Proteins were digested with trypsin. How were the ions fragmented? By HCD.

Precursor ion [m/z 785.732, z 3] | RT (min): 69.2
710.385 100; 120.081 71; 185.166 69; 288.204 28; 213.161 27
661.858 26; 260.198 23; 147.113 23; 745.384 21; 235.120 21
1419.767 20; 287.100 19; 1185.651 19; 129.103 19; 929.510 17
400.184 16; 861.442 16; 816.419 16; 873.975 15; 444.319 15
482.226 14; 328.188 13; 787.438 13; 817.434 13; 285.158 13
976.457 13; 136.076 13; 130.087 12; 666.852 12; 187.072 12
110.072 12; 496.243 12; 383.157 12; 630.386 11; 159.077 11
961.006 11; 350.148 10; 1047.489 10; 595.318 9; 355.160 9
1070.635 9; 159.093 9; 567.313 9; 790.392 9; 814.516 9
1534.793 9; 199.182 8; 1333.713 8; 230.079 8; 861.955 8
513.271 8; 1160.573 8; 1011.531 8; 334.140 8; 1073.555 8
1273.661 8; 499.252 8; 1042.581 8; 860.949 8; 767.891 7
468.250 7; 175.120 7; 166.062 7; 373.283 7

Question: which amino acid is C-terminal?
Arginine (R).

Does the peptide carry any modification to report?
Modifications to report: none.

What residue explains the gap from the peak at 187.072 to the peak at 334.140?
The spacing of 147.068 matches phenylalanine (F), whose residue mass is 147.068.

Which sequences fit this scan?
DAFTSLMQQGPHLLAPTGSDLR
Chance of being right: 99%

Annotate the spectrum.
| m/z | ion |
|---|---|
| 175.120 | y1 |
| 288.204 | y2 |
| 745.384 | y7 |
| 816.419 | y8 |
| 929.510 | y9 |
| 1042.581 | y10 |
| 1333.713 | y13 |
| 860.949 | y16++ |
| 961.006 | y18++ |
| 1011.531 | y19++ |
| 187.072 | b2 |
| 334.140 | b3 |
| 159.077 | a2 |
| 110.072 | imm(H) |
| 120.081 | imm(F) |